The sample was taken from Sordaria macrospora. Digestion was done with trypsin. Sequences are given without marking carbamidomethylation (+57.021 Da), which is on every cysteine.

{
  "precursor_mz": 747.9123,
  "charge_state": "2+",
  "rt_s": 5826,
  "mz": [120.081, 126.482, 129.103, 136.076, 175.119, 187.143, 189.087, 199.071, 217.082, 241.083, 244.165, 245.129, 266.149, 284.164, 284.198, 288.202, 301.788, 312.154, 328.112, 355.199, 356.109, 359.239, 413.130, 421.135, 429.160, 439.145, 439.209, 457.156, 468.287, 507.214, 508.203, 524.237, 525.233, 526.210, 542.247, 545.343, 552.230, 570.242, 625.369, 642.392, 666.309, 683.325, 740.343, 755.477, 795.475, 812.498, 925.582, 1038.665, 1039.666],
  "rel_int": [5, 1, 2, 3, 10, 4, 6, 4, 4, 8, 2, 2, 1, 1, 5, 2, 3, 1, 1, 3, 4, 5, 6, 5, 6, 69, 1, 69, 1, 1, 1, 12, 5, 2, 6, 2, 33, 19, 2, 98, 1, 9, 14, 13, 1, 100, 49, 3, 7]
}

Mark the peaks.
812.498 is y8, 642.392 is y6, 439.145 is b4-H2O, 457.156 is b4, 925.582 is y9, 552.230 is b5-H2O, 570.242 is b5, 740.343 is b7, 755.477 is y7, 175.119 is y1, 683.325 is b6, 241.083 is b2, 429.160 is a4, 542.247 is a5, 189.087 is internal-DT-CO, 359.239 is y3, 284.198 is internal-LLG, 199.071 is internal-DT-H2O, 356.109 is b3, 217.082 is internal-DT, 355.199 is internal-GLPS, 1038.665 is y10, 625.369 is y6-NH3, 288.202 is y2, 545.343 is y5, 795.475 is y8-NH3, 328.112 is a3

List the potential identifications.
(pyro)-QEDTLLGLPSVAIR
Assignment confidence: 99%

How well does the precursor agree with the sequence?
+0.7 ppm, based on a calculated m/z of 747.9118.

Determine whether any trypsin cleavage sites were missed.
Missed cleavages: none.

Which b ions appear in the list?
b2, b3, b4, b5, b6 and b7.

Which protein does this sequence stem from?
GCN5-related N-acetyltransferase Rv2170-like domain-containing protein (SMACR_04822, A0A8S8ZWE4), residues 155 to 168.